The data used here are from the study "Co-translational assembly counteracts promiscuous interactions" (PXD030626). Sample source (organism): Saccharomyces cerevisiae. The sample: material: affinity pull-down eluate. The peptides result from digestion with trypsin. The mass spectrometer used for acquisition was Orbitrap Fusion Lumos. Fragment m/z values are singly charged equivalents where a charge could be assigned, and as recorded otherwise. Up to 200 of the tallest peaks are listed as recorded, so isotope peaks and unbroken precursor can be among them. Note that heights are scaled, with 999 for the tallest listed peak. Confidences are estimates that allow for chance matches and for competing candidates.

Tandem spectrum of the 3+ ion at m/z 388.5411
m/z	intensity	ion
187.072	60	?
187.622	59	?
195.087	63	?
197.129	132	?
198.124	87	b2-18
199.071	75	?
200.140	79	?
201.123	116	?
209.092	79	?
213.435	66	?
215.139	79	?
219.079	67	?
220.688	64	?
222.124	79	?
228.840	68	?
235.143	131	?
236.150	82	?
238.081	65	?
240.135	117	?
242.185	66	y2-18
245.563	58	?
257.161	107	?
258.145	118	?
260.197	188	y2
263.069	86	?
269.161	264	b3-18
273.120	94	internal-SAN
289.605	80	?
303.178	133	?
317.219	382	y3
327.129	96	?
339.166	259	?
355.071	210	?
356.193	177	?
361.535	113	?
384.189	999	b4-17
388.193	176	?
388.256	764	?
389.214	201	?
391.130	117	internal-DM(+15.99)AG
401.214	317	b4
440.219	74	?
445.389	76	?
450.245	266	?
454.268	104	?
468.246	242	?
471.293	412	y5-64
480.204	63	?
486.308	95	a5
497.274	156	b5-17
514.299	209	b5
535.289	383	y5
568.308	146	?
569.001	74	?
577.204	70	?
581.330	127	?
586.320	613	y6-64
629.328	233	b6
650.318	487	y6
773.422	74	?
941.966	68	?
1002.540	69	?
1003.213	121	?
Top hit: KSANIDM(+15.99)AGLK
Chance of being right: 99%
Theoretical neutral mass: 1162.6016 Da
Mass error: -0.1 ppm
Intensity explained: 48%
Bond coverage: 5 of 10
Protein match: Nucleoporin NUP159 (NUP159, P40477)
Taxon: Saccharomyces cerevisiae
Observed mass: 1162.601 Da
Residues whose order the peaks leave open: K1-N4, M7-A8, L10-K11